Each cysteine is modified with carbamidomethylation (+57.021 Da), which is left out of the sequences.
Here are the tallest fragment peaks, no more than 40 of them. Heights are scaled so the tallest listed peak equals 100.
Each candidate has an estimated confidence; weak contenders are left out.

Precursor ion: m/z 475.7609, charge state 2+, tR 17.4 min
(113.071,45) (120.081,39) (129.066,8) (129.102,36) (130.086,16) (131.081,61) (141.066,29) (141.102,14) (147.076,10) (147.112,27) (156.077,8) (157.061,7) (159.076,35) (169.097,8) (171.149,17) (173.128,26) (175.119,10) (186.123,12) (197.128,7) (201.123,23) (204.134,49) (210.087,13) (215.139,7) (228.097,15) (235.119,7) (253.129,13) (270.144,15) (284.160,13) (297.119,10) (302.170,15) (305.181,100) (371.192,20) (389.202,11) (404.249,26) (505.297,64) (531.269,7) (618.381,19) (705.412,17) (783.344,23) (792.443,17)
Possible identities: {"GTSSITVTGK": "high"}
Mods: none; Precursor mass error: -0.8 ppm; Share of listed intensity explained: 70%; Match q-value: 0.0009; Protein match: Plasminogen (PLG, A0A9L0SQ87); Position in protein: 454-463; Protein's organism: Equus caballus; Neutral mass: 949.507 Da; Residues whose order the peaks leave open: G1-T2
Labelled peaks:
305.181,y3
505.297,y5
131.081,a2
204.134,y2
129.102,y1-H2O
159.076,b2
141.066,b2-H2O
147.112,y1
173.128,int(SI-CO)
404.249,y4
201.123,int(SI)
618.381,y6
792.443,y8
705.412,y7
130.086,y1-NH3
302.170,int(SIT)
228.097,b3-H2O
284.160,int(SIT-H2O)
186.123,y2-H2O
389.202,int(TSSI)
197.128,int(IT-H2O)
215.139,int(IT)

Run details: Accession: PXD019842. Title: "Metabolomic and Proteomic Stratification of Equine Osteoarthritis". The biological material was derived from Equus caballus. Conditions of this sample: material: synovial fluid; extract: ProteoMiner depleted. Protease for the digest: trypsin. Mass spectrometer: Q Exactive.